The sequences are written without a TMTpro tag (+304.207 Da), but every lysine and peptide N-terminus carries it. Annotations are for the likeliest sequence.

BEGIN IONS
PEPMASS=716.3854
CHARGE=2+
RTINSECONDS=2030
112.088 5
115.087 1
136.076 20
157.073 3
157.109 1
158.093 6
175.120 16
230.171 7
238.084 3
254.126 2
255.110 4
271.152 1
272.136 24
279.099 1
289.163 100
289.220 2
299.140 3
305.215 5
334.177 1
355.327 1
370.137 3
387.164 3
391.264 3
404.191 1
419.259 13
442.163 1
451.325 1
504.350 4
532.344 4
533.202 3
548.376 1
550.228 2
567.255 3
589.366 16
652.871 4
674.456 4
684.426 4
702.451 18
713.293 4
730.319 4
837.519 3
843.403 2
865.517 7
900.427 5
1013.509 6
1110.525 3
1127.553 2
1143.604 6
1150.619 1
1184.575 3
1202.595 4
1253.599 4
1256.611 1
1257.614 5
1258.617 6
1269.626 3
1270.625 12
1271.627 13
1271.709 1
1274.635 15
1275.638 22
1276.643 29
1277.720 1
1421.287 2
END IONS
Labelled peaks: [(175.120, "y1 +R"), (289.163, "y2 +N"), (404.191, "y3 +D"), (567.255, "y4 +Y"), (730.319, "y5 +Y"), (843.403, "y6 +L"), (900.427, "y7 +G"), (1013.509, "y8 +L"), (419.259, "b1 +N"), (532.344, "b2 +L"), (589.366, "b3 +G"), (702.451, "b4 +L"), (865.517, "b5 +Y"), (1143.604, "b7 +YD"), (157.109, "y1-H2O"), (158.093, "y1-NH3"), (271.152, "y2-H2O"), (272.136, "y2-NH3"), (387.164, "y3-NH3"), (550.228, "y4-NH3"), (713.293, "y5-NH3"), (391.264, "a1"), (504.350, "a2"), (674.456, "a4"), (837.519, "a5"), (279.099, "YD internal"), (334.177, "GLY internal"), (442.163, "YYD internal"), (112.088, "imm. R-NH3"), (136.076, "imm. Y"), (305.215, "whole tag")]
Hits:
1) NLGLYYDNR (confidence 0.99)
PTMs: only the fixed ones | Molecular formula: C58[13C]7H99N15[15N]2O19 | Monoisotopic mass: 1430.7479 Da | Precursor mass error: +5.8 ppm | Matched intensity: 63% | Cleavages seen: 8 of 8 | Protein match: Ubiquitin-protein ligase E3A (Ube3a, O08759) | Neutral mass: 1430.756 Da | Stretches of unproven order: none

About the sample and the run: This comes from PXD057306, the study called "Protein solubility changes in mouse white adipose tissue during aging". The sample was sourced from Mus musculus. The sample: run type: fraction series; material: white adipose tissue; fraction: basic pH reverse phase fraction 34. Cleavage enzyme: trypsin. MS/MS on Q Exactive HF, fragmentation by HCD.